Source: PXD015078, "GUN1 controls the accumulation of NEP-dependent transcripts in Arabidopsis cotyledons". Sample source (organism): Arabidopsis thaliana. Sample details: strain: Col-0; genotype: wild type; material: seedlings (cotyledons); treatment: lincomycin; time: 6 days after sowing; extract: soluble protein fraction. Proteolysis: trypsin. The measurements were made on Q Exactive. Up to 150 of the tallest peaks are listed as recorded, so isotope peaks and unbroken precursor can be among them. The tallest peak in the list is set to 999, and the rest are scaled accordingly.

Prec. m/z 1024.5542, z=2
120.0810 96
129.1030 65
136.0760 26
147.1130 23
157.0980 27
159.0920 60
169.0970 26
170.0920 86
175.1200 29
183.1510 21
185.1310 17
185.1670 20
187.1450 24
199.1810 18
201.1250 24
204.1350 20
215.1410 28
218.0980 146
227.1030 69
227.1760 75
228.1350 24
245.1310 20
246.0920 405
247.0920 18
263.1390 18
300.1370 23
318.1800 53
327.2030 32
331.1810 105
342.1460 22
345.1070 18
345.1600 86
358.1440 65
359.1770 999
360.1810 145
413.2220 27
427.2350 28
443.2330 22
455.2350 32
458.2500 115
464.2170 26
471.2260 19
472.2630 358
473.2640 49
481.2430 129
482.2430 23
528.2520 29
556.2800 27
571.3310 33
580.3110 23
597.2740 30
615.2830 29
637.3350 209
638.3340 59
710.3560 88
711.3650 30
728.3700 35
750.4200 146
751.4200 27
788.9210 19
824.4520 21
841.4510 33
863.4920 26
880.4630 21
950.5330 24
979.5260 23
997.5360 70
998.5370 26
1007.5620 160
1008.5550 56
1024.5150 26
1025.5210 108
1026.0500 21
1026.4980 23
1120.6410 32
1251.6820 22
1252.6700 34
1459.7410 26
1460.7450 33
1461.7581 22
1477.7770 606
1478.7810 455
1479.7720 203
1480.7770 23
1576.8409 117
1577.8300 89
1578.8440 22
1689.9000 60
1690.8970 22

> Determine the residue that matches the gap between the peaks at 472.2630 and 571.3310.
The spacing of 99.0680 matches valine (V), whose residue mass is 99.0684.

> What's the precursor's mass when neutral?
The neutral mass is 2047.094 Da, from (m/z − 1.00728) × 2.

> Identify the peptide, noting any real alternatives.
NMIIVPEMIGSIIGVYNGK
Match confidence: 0.99

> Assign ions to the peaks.
129.1030 y1-H2O | 136.0760 immonium Y | 147.1130 y1 | 157.0980 GV internal | 199.1810 II-CO internal | 201.1250 SI internal | 204.1350 y2 | 218.0980 a2 | 227.1030 PE internal | 227.1760 II internal | 245.1310 MI internal | 246.0920 b2 | 263.1390 VY internal | 318.1800 y3 | 331.1810 a3 | 342.1460 b3-NH3 | 358.1440 PEM internal | 359.1770 b3 | 360.1810 b3 M+1 | 455.2350 b4-NH3 | 464.2170 y4-NH3 | 471.2260 PEMI internal | 472.2630 b4 | 473.2640 b4 M+1 | 481.2430 y4 | 482.2430 y4 M+1 | 528.2520 PEMIG internal | 571.3310 b5 | 580.3110 y5 | 615.2830 PEMIGS internal | 637.3350 y6 | 638.3340 y6 M+1 | 750.4200 y7 | 751.4200 y7 M+1 | 788.9210 y15(2+) | 863.4920 y8 | 950.5330 y9 | 1007.5620 y10 | 1120.6410 y11 | 1251.6820 y12 | 1460.7450 y14-NH3 | 1461.7581 y14-NH3 M+1 | 1477.7770 y14 | 1478.7810 y14 M+1 | 1479.7720 y14 M+2 | 1480.7770 y14 M+3 | 1576.8409 y15

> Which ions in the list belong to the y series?
y1, y2, y3, y4, y5, y6, y7, y8, y9, y10, y11, y12, y14 and y15.

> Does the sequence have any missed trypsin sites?
None.

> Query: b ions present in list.
b2, b3, b4 and b5.

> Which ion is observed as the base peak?
m/z 359.1770 is due to b3, that is, the first 3 residues (NMI), charge 1+.